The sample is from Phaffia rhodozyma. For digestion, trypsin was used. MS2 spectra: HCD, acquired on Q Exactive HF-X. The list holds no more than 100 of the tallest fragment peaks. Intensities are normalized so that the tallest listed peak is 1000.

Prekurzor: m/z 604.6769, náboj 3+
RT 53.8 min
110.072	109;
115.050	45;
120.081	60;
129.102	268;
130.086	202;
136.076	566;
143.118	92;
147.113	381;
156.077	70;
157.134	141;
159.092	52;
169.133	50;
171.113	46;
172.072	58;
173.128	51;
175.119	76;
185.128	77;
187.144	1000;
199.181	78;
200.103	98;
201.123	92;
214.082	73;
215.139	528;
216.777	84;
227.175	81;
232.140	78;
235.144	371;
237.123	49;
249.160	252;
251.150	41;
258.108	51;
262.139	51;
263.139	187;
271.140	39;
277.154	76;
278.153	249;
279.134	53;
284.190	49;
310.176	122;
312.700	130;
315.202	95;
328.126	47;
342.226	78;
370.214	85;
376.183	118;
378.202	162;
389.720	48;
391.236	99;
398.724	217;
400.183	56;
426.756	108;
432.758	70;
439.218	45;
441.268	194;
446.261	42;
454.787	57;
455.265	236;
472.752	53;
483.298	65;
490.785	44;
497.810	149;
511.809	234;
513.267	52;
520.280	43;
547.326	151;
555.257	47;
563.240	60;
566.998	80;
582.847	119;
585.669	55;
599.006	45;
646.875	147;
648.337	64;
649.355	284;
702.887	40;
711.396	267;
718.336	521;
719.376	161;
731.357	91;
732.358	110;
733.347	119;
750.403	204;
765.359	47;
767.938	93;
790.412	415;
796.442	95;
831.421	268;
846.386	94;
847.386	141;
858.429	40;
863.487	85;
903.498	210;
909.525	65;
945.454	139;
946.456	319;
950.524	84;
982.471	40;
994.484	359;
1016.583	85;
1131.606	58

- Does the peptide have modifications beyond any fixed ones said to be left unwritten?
  Yes. Modification list: a diglycine remnant of ubiquitin on K5.

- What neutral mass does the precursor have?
  Taking the proton mass 1.00728 off the m/z and then multiplying by 3 gives 1811.009 Da.

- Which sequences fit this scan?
  RGKPK[GG]DLLAAQELMK 0.95

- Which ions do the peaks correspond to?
  * 790.412 = y_7
* 147.113 = y_1
* 129.102 = y_1-H2O
* 711.396 = b_12(2+)
* 278.153 = y_2
* 455.265 = b_7(2+)
* 511.809 = b_8(2+)
* 398.724 = b_6(2+)
* 903.498 = y_8
* 130.086 = y_1-NH3
* 719.376 = y_6
* 547.326 = b_9(2+)
* 646.875 = b_11(2+)
* 582.847 = b_10(2+)
* 391.236 = y_3
* 796.442 = b_6
* 767.938 = b_13(2+)
* 1016.583 = y_9
* 342.226 = b_3
* 909.525 = b_7
* 648.337 = y_5
* 1131.606 = y_10
* 400.183 = int. AAQE
* 389.720 = b_6-H2O(2+)
* 599.006 = precursor-NH3(3+)
* 520.280 = y_4
* 446.261 = b_7-H2O(2+)
* 702.887 = b_12-NH3(2+)
* 271.140 = int. AAQ